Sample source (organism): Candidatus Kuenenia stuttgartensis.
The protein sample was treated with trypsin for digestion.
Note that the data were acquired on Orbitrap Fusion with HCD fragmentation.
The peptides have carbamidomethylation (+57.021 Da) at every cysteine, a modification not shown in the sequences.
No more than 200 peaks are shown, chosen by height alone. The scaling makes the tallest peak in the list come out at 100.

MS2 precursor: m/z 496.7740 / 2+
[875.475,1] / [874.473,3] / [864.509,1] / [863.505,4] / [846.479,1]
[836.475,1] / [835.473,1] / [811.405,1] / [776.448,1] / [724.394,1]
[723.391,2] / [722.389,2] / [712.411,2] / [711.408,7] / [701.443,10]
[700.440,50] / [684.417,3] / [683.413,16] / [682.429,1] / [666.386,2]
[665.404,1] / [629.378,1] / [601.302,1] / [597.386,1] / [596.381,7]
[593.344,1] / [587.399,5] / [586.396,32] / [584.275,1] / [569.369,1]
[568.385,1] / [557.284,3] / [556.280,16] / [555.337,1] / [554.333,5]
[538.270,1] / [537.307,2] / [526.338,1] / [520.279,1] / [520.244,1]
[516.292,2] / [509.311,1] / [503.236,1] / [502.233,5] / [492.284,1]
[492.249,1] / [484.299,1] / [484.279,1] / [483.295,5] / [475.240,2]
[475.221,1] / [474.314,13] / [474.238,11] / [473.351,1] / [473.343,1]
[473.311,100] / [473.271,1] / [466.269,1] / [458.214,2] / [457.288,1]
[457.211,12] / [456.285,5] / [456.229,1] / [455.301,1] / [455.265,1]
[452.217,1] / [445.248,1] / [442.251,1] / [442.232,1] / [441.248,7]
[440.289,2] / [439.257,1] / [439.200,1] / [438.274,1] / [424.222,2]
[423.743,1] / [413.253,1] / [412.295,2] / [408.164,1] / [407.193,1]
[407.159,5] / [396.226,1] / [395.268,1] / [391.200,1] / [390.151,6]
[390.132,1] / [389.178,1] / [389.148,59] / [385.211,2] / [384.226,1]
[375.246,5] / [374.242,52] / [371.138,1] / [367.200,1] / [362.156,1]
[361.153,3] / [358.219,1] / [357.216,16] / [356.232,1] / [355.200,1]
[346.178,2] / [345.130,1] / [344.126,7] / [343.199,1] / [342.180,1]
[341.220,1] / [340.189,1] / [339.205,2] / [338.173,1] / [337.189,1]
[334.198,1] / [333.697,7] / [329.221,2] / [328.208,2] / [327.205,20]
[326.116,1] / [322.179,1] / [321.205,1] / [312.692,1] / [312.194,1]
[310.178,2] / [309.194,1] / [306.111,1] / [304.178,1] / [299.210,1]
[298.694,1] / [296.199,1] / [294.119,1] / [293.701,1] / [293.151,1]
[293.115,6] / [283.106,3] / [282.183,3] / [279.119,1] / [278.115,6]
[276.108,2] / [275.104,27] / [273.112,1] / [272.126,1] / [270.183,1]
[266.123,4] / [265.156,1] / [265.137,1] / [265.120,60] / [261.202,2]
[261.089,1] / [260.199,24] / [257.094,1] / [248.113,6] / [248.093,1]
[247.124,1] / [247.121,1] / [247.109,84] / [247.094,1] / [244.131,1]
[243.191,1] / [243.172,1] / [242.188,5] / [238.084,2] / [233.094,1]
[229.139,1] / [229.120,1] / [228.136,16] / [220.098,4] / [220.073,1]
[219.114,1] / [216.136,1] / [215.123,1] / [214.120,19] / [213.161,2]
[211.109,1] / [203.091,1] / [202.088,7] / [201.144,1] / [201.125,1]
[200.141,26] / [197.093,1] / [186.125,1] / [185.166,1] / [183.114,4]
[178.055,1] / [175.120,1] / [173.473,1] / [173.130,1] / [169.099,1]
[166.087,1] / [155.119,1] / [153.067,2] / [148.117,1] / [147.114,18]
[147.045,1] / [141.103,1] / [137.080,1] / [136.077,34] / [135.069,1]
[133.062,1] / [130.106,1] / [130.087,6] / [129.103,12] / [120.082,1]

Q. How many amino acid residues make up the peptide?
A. The peptide is 8 residues long.

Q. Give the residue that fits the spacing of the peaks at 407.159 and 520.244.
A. Peak-to-peak difference 113.085; matches leucine or isoleucine (L/I), residue mass 113.084.

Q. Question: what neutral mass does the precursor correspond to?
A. A neutral mass of 991.533 Da follows from (m/z − 1.00728) × 2.

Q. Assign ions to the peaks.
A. y1+ +K = 147.114, y2+ +L = 260.199, y3+ +N = 374.242, y4+ +V = 473.311, y5+ +I = 586.396, y5++ = 293.701, y6+ +N = 700.440, y7+ +Y = 863.505, b2+ +EY = 293.115, b3+ +N = 407.159, b4+ +I = 520.244, y1-H2O+ = 129.103, y1-NH3+ = 130.087, y2-H2O+ = 242.188, y2-NH3+ = 243.172, y3-H2O+ = 356.232, y3-NH3+ = 357.216, y4-H2O+ = 455.301, y4-NH3+ = 456.285, y5-NH3+ = 569.369, y6-NH3+ = 683.413, y7-NH3+ = 846.479, y7-NH3++ = 423.743, b2-H2O+ = 275.104, b3-H2O+ = 389.148, b3-NH3+ = 390.132, b4-H2O+ = 502.233, b5-H2O+ = 601.302, a2+ = 265.120, a4+ = 492.249, internal IV-CO = 185.166, internal VN-CO = 186.125, internal NI-CO = 200.141, internal IV = 213.161, internal VN = 214.120, internal NI = 228.136, internal YN = 278.115, internal NIV = 327.205, internal YNI = 391.200, internal IVNL = 440.289, internal NIVN = 441.248, imm(Y) = 136.077, y1-H2O+ isotope = 130.106, imm(Y) isotope = 137.080, y1+ isotope = 148.117, internal NI-CO isotope = 201.144, internal VN isotope = 215.123, internal NI isotope = 229.139, y2-H2O+ isotope = 243.191, y2+ isotope = 261.202, a2+ isotope = 266.123, b2-H2O+ isotope = 276.108, internal YN isotope = 279.119, b2+ isotope = 294.119, internal NIV isotope = 328.208, y3-NH3+ isotope = 358.219, y3+ isotope = 375.246, b3-H2O+ isotope = 390.151, b3+ isotope = 408.164, internal NIVN isotope = 442.251, y4-NH3+ isotope = 457.288, b4-H2O+ isotope = 503.236, y5+ isotope = 587.399, y6-NH3+ isotope = 684.417, y6+ isotope = 701.443, y7+ isotope = 864.509

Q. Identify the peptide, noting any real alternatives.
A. EYNIVNLK [near certain, 99%]

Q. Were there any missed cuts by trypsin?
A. No site was missed.

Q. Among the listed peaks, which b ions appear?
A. b2, b3 and b4.